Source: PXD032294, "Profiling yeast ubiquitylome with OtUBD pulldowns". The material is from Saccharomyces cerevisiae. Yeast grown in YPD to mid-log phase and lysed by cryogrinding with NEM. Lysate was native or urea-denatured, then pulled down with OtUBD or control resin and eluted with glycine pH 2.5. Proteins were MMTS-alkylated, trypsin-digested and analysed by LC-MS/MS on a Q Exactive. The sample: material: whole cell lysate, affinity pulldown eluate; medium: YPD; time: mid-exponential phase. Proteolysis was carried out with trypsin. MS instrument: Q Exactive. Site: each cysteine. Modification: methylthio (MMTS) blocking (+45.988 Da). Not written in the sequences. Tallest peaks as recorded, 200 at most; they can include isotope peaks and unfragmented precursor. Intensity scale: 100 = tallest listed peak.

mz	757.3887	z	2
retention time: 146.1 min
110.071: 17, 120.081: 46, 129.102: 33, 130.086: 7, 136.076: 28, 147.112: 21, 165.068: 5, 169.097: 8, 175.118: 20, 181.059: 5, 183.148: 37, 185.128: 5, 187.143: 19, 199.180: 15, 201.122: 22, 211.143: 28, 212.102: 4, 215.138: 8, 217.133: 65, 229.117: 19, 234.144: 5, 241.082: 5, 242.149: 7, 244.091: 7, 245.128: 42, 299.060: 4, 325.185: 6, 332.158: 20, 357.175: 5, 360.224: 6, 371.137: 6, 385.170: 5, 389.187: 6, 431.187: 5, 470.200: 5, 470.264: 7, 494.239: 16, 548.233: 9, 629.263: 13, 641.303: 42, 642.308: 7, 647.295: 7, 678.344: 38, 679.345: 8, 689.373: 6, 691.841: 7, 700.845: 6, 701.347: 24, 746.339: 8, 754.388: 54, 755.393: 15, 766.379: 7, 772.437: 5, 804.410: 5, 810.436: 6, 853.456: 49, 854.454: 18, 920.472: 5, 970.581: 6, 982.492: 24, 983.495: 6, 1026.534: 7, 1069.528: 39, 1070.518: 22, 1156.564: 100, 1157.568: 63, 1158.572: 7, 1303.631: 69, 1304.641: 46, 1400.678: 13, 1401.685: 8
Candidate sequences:
#1 IPFSSEVIFSTMR, almost certain
Calculated mass: 1512.7647 Da | Precursor error: -1.2 ppm | Bond coverage: 10 of 12 | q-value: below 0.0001 | Taxon: Saccharomyces cerevisiae | Observed mass: 1512.763 Da
Fragment assignments: 120.081 imm F | 175.118 y1 | 183.148 a2 | 201.122 int. EV-CO | 211.143 b2 | 217.133 int. PF-CO | 229.117 int. EV | 245.128 int. PF | 332.158 int. PFS | 360.224 int. VIF | 494.239 y4 | 548.233 int. PFSSE | 641.303 y5 | 642.308 y5 isotope | 691.841 y12-H2O 2+ | 700.845 y12 2+ | 754.388 y6 | 755.393 y6 isotope | 853.456 y7 | 854.454 y7 isotope | 982.492 y8 | 983.495 y8 isotope | 1069.528 y9 | 1156.564 y10 | 1157.568 y10 isotope | 1158.572 y10 2nd isotope | 1303.631 y11 | 1304.641 y11 isotope | 1400.678 y12 | 1401.685 y12 isotope